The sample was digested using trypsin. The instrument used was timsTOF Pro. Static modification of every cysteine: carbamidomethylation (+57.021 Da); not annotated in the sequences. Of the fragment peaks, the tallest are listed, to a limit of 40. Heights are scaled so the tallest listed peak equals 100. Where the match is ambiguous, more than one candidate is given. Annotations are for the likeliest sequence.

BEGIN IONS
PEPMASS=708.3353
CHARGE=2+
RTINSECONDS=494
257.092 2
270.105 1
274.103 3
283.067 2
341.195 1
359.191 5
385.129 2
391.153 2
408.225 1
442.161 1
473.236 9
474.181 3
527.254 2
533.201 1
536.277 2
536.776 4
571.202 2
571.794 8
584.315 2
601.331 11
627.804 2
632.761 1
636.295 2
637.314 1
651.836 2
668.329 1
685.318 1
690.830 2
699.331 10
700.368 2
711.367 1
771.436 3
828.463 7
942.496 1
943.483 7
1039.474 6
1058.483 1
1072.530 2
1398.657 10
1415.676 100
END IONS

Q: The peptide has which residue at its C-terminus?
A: Lysine, symbol K.

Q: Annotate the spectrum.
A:
359.191: y3 +PDK
473.236: y4 +N
601.331: y5 +K
771.436: y7 +AV
828.463: y8 +G
942.496: y9 +N
536.277: y10++ +E
571.794: y11++ +A
274.103: b3 +GSE
474.181: b5 +AE
627.804: y12-NH3++
571.202: b6-NH3
1039.474: b11-H2O
699.331: p-H2O++
1415.676: p

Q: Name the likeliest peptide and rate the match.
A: GSEAENGAVKNPDK (confidence 90%)

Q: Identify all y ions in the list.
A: y3, y4, y5, y7, y8, y9, y10 and y11.

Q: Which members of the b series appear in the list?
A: b3 and b5.